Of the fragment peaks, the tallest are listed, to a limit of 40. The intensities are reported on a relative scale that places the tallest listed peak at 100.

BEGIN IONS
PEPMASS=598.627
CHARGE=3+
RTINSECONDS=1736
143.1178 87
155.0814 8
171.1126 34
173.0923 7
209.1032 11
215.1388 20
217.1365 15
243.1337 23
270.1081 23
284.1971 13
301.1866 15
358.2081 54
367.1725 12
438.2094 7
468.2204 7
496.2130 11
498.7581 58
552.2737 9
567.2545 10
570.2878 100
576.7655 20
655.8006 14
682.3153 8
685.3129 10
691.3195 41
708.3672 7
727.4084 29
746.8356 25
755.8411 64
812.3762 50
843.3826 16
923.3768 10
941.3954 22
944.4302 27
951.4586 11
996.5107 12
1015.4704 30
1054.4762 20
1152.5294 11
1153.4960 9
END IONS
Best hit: GLIEASAHATSADPDGPGK (high)
Monoisotopic mass: 1792.8592 Da
Explained intensity: 76%
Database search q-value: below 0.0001
Neutral mass: 1792.859 Da
Annotation: 143.12 (a2); 155.08 (int(GP)); 171.11 (b2); 173.09 (int(AT)); 209.10 (int(AH)); 215.14 (int(IE-CO)); 243.13 (int(IE)); 270.11 (int(PDG)); 284.20 (b3); 301.19 (y3); 358.21 (y4); 367.17 (int(ASAH)); 552.27 (y6-H2O); 570.29 (y6); 576.77 (y12^2); 655.80 (y14^2); 682.32 (y15-H2O^2); 685.31 (y7); 691.32 (y15^2); 746.84 (y16-H2O^2); 755.84 (y16^2); 812.38 (y17^2); 843.38 (y9); 944.43 (y10); 1015.47 (y11); 1152.53 (y12)

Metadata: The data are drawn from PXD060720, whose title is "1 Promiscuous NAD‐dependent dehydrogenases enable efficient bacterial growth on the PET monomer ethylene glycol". organism=Paracoccus denitrificans SD1. Recorded for this sample: material: cells. Digestion of the proteins employed trypsin. Fragmentation was carried out by HCD, with Orbitrap Exploris 480 as the instrument.